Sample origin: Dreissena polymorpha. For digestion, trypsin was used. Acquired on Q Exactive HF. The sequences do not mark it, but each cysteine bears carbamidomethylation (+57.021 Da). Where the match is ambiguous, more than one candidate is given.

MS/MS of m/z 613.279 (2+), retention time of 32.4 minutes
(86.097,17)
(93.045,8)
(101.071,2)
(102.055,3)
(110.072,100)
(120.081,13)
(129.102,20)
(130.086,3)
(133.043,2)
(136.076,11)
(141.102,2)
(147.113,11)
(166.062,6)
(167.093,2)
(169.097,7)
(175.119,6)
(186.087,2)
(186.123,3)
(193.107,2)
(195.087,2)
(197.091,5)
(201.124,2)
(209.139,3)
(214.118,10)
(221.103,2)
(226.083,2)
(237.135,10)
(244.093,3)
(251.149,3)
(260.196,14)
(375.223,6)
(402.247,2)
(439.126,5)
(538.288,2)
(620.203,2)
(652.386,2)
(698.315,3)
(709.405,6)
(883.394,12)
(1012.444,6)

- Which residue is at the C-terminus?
  Lysine (K).

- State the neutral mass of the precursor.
  Multiplying (m/z − 1.00728) by 2 gives a neutral mass of 1224.543 Da.

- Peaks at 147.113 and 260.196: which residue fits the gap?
  The difference is 113.083, which corresponds to leucine or isoleucine (L/I), residue mass 113.084.

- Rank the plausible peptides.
  1. VNEGQCYDLK [99%]

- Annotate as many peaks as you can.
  {"y(1)": 147.113, "y(2)": 260.196, "y(3)": 375.223, "y(4)": 538.288, "y(5)": 698.315, "y(7)": 883.394, "y(8)": 1012.444, "b(2)": 214.118, "y(1)-H2O": 129.102, "y(1)-NH3": 130.086, "b(2)-NH3": 197.091, "a(2)": 186.123, "int(CYD)": 439.126, "imm L/I": 86.097, "imm Q": 101.071, "imm E": 102.055, "imm C(cam)": 133.043, "imm Y": 136.076}

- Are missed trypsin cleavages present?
  Zero.